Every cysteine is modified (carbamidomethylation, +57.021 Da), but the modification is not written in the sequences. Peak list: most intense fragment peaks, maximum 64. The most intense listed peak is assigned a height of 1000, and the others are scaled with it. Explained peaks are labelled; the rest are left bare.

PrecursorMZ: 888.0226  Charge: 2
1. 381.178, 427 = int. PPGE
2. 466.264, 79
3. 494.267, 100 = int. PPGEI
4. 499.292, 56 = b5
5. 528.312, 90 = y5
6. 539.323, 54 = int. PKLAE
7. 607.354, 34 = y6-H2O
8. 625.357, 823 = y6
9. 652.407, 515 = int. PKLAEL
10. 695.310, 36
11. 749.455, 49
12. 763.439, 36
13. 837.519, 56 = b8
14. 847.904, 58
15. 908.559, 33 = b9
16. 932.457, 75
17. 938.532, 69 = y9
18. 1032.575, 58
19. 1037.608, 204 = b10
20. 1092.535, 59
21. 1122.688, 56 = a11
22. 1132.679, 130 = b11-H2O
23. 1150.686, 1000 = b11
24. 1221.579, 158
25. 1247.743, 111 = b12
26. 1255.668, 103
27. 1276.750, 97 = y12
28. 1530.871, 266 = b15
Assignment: VLGTQPKLAELPPGEII
Estimated confidence: fairly high, 90%
Formula: C82H139N19O24; Mass error: +3.7 ppm; Intensity explained: 85%; Measured neutral mass: 1774.031 Da

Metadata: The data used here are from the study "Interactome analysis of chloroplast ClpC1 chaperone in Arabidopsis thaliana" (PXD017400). Material from Arabidopsis thaliana was analysed. Recorded for this sample: material: rosette leaf, StrepTactin affinity eluate. Digestion protease: trypsin. The instrument used was Q Exactive.